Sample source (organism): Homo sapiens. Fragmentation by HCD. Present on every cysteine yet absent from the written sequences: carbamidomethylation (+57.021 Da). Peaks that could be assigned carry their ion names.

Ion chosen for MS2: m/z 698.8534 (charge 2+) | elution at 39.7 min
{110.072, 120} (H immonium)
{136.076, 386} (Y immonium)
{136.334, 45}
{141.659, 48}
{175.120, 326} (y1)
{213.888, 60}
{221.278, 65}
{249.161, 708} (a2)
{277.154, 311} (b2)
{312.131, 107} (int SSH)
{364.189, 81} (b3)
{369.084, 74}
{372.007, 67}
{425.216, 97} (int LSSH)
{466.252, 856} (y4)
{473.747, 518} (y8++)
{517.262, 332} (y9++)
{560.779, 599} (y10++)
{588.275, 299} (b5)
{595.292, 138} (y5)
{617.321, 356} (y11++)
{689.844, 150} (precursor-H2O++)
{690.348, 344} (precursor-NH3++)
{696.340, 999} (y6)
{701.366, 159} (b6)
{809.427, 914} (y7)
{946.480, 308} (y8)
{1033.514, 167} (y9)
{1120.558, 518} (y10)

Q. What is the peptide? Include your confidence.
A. YLSSHLTEGPHR - firm

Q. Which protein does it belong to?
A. Tudor-interacting repair regulator protein (NUDT16L1, Q9BRJ7), residues 96 to 107.

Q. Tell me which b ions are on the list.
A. b2, b3, b5 and b6.

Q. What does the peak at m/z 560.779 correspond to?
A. m/z 560.779 corresponds to y10++, i.e. the last 10 residues (SSHLTEGPHR), charge 2+.